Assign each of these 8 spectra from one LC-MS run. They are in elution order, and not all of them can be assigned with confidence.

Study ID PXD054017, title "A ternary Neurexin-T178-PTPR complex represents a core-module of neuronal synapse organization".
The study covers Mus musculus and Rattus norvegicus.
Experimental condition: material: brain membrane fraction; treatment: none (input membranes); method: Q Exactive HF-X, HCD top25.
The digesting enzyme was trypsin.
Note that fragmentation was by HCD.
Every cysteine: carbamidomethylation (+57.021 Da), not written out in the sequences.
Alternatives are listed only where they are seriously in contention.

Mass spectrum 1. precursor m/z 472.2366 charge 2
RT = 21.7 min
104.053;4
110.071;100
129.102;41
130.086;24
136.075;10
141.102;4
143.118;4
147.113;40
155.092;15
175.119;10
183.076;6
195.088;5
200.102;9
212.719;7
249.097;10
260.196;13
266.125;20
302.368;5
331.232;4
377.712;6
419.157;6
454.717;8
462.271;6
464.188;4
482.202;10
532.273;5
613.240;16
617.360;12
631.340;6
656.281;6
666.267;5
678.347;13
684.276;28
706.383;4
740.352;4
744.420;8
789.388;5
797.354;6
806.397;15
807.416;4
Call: HQSEMALK
Confidence in the match: 99%
Theoretical neutral mass: 942.4593 Da
Peak labels: y1 147.113 | y2 260.196 | y3 331.232 | y4 462.271 | y6 678.347 | y7 806.397 | b2 266.125 | b4 482.202 | b5 613.240 | b6 684.276 | b7 797.354 | y1-18 129.102 | y1-17 130.086 | y7-17 789.388 | b2-17 249.097 | b4-18 464.188 | b6-18 666.267 | a6 656.281 | internal SEMA 419.157 | Imm-M 104.053 | Imm-H 110.071

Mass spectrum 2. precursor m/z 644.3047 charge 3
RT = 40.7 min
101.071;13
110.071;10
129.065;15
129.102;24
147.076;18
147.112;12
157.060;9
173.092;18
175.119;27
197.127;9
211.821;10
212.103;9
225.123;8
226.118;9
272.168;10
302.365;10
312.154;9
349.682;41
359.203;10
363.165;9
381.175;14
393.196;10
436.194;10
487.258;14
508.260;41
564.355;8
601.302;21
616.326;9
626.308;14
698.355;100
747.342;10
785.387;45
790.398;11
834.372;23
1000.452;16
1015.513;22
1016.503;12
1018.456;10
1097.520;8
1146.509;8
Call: (-17.03)-QLSSPNHSPSQSPNQSPR
Confidence in the match: 99%
Theoretical neutral mass: 1929.8929 Da
Peak labels: y1 175.119 | y2 272.168 | y3 359.203 | y4 487.258 | y5 601.302 | y6 698.355 | y6^2 349.682 | y7 785.387 | y7^2 393.196 | y10 1097.520 | b2 225.123 | b3 312.154 | b7 747.342 | b8 834.372 | b10 1018.456 | b11 1146.509 | b4-18 381.175 | a2 197.127 | internal PN 212.103 | internal SPNH 436.194 | Imm-Q 101.071 | Imm-H 110.071

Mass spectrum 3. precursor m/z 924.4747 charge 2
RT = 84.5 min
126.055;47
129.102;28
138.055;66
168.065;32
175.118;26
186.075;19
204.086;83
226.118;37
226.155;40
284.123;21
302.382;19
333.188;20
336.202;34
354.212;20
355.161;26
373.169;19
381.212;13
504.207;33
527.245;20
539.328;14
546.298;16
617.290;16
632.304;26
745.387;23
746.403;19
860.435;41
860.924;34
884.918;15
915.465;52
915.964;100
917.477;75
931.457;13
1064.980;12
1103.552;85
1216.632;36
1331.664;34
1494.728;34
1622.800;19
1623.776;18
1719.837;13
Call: KPQYDIWGNTVNVASR
Confidence in the match: 99%
Theoretical neutral mass: 1846.9326 Da
Peak labels: y1 175.118 | y3 333.188 | y5 546.298 | y7 746.403 | y9 917.477 | y10 1103.552 | y11 1216.632 | y12 1331.664 | y13 1494.728 | y14 1622.800 | y15 1719.837 | b2 226.155 | b3 354.212 | b5 632.304 | b6 745.387 | b7 931.457 | b3-18 336.202 | prec-18^2 915.465 | prec-17^2 915.964 | internal PQ 226.118 | internal PQYD 504.207 | internal PQYDI 617.290

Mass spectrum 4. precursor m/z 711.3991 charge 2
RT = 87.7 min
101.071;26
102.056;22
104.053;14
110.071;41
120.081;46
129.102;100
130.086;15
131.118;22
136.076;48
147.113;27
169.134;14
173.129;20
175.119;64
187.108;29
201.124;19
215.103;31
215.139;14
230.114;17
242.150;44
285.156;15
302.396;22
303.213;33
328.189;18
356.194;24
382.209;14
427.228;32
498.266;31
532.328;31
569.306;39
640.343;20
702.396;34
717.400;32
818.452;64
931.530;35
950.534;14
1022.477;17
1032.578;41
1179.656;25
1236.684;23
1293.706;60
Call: KGGFTLTGQPIFR
Confidence in the match: 99%
Theoretical neutral mass: 1420.7827 Da
Taxon: Mus musculus
Peak labels: y1 175.119 | y4 532.328 | y6 717.400 | y7 818.452 | y8 931.530 | y9 1032.578 | y10 1179.656 | y11 1236.684 | y12 1293.706 | prec-18^2 702.396 | Imm-Q 101.071 | Imm-F 120.081

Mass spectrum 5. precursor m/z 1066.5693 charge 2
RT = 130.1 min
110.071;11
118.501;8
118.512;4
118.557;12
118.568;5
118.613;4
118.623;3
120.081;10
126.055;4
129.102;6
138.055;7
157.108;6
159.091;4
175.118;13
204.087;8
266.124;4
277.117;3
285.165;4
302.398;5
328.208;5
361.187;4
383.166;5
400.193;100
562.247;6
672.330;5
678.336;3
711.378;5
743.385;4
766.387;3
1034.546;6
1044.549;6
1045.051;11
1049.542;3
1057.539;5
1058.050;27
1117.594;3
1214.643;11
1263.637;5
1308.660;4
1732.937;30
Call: RQDPTLLWQVFGSATGVTR
Confidence in the match: 90%
Theoretical neutral mass: 2131.1174 Da
Peak labels: y1 175.118 | y12 1308.660 | y16 1732.937 | b2 285.165 | b3 400.193 | b6 711.378 | y1-18 157.108 | b3-17 383.166 | prec-17^2 1058.050 | Imm-F 120.081 | Imm-W 159.091

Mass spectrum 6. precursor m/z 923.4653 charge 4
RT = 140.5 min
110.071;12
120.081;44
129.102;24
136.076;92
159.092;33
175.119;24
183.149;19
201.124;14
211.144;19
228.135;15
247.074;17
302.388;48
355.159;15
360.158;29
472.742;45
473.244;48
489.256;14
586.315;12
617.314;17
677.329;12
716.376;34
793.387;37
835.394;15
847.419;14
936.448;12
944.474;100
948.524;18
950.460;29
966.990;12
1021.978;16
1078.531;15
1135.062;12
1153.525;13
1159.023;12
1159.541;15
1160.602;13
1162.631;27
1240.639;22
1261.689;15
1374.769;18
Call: GVLSEPLPDLQLLTGDIRYDEAMGYPMVQQWR
Confidence in the match: 60%
Peak labels: y1 175.119 | y3 489.256 | y4 617.314 | y5 716.376 | y6 847.419 | y7 944.474 | y7^2 472.742 | y16^2 1021.978 | a2 129.102 | internal PL-28 183.149 | internal LS 201.124 | internal PL 211.144 | internal VQ 228.135 | Imm-Y 136.076 | Imm-W 159.092 | y7^2 iso1 473.244

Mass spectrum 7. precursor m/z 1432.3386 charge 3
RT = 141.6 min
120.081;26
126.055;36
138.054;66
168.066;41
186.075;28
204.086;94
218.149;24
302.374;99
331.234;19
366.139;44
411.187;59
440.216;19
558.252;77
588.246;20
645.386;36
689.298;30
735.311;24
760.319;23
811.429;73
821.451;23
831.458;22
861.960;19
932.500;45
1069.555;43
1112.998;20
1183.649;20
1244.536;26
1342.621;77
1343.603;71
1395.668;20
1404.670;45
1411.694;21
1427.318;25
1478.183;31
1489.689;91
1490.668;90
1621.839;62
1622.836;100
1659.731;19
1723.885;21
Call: (-17.03)-QIADFMASTSHAVFPASSMNFSMMTPINDLHTADSLNLAK
Confidence in the match: 90%
Theoretical neutral mass: 4293.9843 Da
Peak labels: y2 218.149 | y3 331.234 | y6 645.386 | y8 831.458 | y9 932.500 | y10 1069.555 | y13 1411.694 | y15 1621.839 | y15^2 811.429 | y16^2 861.960 | b4 411.187 | b5 558.252 | b6 689.298 | b7 760.319 | b13 1342.621 | b14 1489.689 | b28-18^2 1490.668 | internal PIND 440.216 | internal PASSMN 588.246 | Imm-F 120.081 | b13 iso1 1343.603 | y15 iso1 1622.836

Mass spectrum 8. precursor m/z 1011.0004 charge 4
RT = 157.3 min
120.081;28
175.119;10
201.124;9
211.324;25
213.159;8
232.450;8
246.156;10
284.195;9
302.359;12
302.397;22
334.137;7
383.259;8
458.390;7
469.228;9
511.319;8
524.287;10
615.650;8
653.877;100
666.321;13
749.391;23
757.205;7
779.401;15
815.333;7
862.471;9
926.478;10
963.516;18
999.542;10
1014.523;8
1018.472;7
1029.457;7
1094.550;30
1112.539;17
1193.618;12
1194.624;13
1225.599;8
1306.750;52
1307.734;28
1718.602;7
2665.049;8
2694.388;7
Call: HDNVSILFADIEGFTSLASQCTAQELVMTLNELFAR
Confidence in the match: 90%
Theoretical neutral mass: 4039.9660 Da
Peak labels: y1 175.119 | y2 246.156 | y6 749.391 | y7 862.471 | y8 963.516 | y9 1094.550 | y10 1193.618 | y11 1306.750 | y11^2 653.877 | b6 666.321 | b7 779.401 | b8 926.478 | b10 1112.539 | b11 1225.599 | internal SI 201.124 | internal LV 213.159 | internal FAD 334.137 | Imm-F 120.081 | y10 iso1 1194.624 | y11 iso1 1307.734